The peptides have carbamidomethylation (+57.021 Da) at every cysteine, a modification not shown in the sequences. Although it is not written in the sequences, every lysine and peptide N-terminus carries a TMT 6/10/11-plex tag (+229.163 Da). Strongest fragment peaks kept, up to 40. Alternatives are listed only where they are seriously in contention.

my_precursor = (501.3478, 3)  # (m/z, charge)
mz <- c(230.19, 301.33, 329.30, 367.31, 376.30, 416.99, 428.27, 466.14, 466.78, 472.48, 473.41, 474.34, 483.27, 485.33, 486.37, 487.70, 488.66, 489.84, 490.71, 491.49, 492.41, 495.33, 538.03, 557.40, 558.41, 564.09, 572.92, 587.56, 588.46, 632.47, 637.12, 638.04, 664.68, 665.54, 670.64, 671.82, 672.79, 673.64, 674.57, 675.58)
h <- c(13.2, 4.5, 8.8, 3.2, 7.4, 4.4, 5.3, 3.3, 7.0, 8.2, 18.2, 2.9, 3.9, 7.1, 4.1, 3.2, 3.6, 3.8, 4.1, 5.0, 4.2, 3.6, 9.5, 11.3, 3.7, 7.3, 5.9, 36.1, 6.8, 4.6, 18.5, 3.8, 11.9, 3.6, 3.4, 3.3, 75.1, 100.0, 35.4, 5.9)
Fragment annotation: 301.33 is a1, 329.30 is b1, 428.27 is b2, 473.41 is y4++, 538.03 is y5++, 557.40 is b3, 558.41 is b3 isotope, 564.09 is b6++, 587.56 is y6++
Best match: VVEIVKK, favoured, 70%; else VVELVKK, outside chance, 25%
Mass alone cannot separate the I and L versions.
Measured neutral mass: 1501.022 Da

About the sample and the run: Sampled organism(s): Homo sapiens. Proteins were proteolysed with trypsin. Mass spectrometer: Orbitrap Fusion. Fragmentation method: CID. Fragment masses are of low resolution, good to about 0.5 m/z.